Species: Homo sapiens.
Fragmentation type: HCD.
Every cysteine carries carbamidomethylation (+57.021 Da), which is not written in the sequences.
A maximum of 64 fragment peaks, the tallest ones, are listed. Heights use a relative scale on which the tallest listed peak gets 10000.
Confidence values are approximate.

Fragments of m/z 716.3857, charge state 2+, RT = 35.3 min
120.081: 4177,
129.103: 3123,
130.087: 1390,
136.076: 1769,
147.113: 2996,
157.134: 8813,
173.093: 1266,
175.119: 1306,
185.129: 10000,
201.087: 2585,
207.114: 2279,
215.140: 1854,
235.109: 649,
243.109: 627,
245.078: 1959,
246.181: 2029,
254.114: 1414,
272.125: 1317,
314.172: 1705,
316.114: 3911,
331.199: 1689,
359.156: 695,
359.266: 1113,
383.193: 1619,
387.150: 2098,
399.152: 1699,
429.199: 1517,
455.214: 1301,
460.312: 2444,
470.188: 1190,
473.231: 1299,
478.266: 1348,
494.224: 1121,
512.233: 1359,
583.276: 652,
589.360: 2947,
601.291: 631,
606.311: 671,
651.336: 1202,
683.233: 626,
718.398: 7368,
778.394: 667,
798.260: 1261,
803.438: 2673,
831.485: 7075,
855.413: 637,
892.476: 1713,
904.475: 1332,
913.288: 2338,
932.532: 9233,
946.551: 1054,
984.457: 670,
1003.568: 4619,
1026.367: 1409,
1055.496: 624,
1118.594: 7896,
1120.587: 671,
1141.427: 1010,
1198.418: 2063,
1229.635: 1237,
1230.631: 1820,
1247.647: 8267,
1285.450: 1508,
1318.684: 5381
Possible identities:
- IAEDATLEETLVK	99%
Modifications: none
Elemental formula: C62H106N14O24
Calculated mass: 1430.7504 Da
Cleavages seen: 12 of 12
Species: Homo sapiens
Residues the ladder does not order: none
Explained peaks: {"129.103": "y1-H2O", "130.087": "y1-NH3", "147.113": "y1", "157.134": "a2", "173.093": "internal-AT", "185.129": "b2", "201.087": "internal-AE", "215.140": "internal-TL", "245.078": "internal-ED", "246.181": "y2", "314.172": "b3", "316.114": "internal-AED", "359.266": "y3", "387.150": "internal-AEDA", "429.199": "b4", "460.312": "y4", "583.276": "b6-H2O", "589.360": "y5", "601.291": "b6", "651.336": "y12-NH3^2", "718.398": "y6", "831.485": "y7", "932.532": "y8", "1003.568": "y9", "1055.496": "b10-H2O", "1118.594": "y10", "1229.635": "y11-H2O", "1230.631": "y11-H2O 13C", "1247.647": "y11", "1318.684": "y12"}